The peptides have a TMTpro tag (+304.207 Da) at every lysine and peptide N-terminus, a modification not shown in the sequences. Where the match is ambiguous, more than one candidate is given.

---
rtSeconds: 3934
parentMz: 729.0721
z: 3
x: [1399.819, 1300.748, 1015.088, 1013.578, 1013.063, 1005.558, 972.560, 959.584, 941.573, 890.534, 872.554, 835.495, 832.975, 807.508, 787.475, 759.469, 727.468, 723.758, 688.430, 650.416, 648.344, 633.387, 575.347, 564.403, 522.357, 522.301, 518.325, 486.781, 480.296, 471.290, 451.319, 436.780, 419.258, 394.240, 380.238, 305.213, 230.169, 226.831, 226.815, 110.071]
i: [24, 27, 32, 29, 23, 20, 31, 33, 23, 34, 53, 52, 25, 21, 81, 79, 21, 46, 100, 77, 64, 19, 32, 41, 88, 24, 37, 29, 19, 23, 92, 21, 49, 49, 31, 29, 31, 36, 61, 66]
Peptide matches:
1) NVLGFHAHDYYLK (98%)
Formula: C91[13C]14H155N21[15N]4O25; Mass error: -1.5 ppm; Intensity explained: 43%; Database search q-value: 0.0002; Measured neutral mass: 2184.194 Da
Peak identities: 110.071 (immonium H), 305.213 (intact tag), 419.258 (b1), 451.319 (y1), 486.781 (b6^2), 518.325 (b2), 522.301 (b7^2), 564.403 (y2), 648.344 (b9^2), 688.430 (b4), 727.468 (y3), 807.508 (a5), 835.495 (b5), 890.534 (y4), 972.560 (b6), 1005.558 (y5)

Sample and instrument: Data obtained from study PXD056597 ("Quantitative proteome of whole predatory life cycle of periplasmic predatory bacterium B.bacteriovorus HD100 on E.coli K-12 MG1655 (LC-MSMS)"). Origin (species): Bdellovibrio bacteriovorus HD100. Conditions of this sample: strain: HD100 and K-12 MG1655; material: cell pellet; genotype: wild type; medium: Ca/HEPES buffer. Digestion: trypsin. Instrument = Orbitrap Fusion Lumos.